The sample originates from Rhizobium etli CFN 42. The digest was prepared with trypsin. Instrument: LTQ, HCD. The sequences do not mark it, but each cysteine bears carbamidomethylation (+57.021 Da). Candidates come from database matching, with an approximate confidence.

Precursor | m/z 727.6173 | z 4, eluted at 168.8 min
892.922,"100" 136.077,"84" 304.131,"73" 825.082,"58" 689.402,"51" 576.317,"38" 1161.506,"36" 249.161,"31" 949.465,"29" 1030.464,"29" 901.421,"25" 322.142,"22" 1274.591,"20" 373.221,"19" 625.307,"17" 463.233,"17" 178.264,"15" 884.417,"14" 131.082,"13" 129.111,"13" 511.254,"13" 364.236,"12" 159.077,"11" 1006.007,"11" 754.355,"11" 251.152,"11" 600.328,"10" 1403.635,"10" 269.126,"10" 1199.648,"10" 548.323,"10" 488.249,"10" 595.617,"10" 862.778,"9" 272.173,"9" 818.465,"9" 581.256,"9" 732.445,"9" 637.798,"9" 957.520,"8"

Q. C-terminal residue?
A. R, that is, arginine.

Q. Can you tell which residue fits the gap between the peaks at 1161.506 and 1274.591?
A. That is a gap of 113.085, so it matches leucine or isoleucine (L/I) (residue mass 113.084).

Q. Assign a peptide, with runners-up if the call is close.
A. GTYIPDLHLIPGNLELMEFEHDTPR
Certainty: firm
Other contenders: none

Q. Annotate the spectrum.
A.
- 131.082: a2
- 136.077: immonium Y
- 159.077: b2
- 251.152: internal LH
- 269.126: internal PGN
- 272.173: y2
- 304.131: b3-H2O
- 322.142: b3
- 364.236: internal LHL
- 373.221: y3
- 463.233: internal PDLH
- 488.249: y4
- 511.254: internal PGNLE
- 576.317: internal PDLHL
- 581.256: y9^2
- 595.617: y15^3
- 625.307: y5
- 637.798: y10^2
- 689.402: internal PDLHLI
- 754.355: y6
- 825.082: y21^3
- 862.778: y22^3
- 884.417: y15-NH3^2
- 892.922: y15^2
- 901.421: y7
- 949.465: y16^2
- 1006.007: y17^2
- 1030.464: y8
- 1161.506: y9
- 1274.591: y10
- 1403.635: y11

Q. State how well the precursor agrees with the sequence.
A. m/z (calc) = 727.6141; error = +4.4 ppm.

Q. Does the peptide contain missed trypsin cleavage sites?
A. The peptide contains none.

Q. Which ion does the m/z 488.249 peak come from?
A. The ion observed at m/z 488.249 is y4. It represents the last 4 residues (DTPR), charge 1+.